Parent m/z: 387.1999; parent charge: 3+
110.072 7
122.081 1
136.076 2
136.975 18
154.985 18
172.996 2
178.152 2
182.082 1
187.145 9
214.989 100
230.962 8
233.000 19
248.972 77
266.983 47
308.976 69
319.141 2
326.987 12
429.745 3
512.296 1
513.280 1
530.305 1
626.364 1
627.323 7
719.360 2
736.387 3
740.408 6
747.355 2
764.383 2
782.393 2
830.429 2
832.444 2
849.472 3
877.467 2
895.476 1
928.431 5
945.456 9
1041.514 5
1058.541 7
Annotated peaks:
- 110.072: Imm-H
- 136.076: Imm-Y
- 182.082: y1
- 187.145: a2
- 319.141: y2
- 830.429: y6
- 928.431: y7-NH3
- 945.456: y7
- 1041.514: y8-NH3
- 1058.541: y8
Assignment: TLDRQLNHY
Confidence in the match: 90%
Molecular formula: C50H78N16O16; Mass error: -0.3 ppm; Explained intensity: 10%; Cleavages seen: 5 of 8; Observed mass: 1158.578 Da

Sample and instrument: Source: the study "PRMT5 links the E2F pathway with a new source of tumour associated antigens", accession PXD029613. The biological source of the sample is Homo sapiens. Immunopeptidomics of HLA class I peptides from HCT116 colon cancer cells treated with the PRMT5 inhibitor T1-44 or DMSO vehicle. The aim is to find retained-intron-derived peptides presented on MHC class I after PRMT5 inhibition. Conditions of this sample: strain: HCT116; material: colon cancer cells. Enzyme field: none; sample not digested. Spectra from Orbitrap Fusion Lumos.